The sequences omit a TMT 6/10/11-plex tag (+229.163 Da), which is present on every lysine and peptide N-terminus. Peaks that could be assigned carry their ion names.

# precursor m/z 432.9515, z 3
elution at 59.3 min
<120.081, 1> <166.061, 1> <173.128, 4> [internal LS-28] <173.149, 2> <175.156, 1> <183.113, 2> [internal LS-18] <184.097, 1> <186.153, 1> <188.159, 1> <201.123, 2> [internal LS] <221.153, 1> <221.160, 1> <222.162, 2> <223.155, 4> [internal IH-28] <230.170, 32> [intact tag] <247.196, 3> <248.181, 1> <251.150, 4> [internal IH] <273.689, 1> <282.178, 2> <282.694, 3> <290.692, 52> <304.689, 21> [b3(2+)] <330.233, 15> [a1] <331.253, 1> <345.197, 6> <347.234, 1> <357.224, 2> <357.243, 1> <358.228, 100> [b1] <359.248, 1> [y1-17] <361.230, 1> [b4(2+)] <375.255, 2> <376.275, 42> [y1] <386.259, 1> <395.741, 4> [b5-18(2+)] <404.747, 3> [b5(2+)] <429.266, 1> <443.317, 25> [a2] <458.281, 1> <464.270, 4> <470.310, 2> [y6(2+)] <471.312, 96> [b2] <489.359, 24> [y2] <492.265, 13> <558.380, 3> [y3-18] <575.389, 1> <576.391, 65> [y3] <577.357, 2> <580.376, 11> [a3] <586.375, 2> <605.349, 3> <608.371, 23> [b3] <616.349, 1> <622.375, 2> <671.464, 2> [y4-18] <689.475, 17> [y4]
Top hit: QIHLSLK (confidence 0.99)
Molecular formula: C54[13C]8H107N13[15N]2O14
Calculated mass: 1295.8331 Da
Error: -0.3 ppm
Intensity explained: 80%
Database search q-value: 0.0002
Protein match: Protein Obscurin (Obsc, A8DYP0)
Protein positions: 346-352
Neutral mass: 1295.833 Da

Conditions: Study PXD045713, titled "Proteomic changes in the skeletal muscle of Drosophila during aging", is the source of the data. Origin (species): Drosophila melanogaster. Conditions of this sample: run type: fraction series; strain: w1118; material: thorax (skeletal muscle), male; mixed conditions: age 1 week and 8 weeks; fraction: 9. Digestion protease: trypsin. Acquired on Orbitrap Fusion with HCD.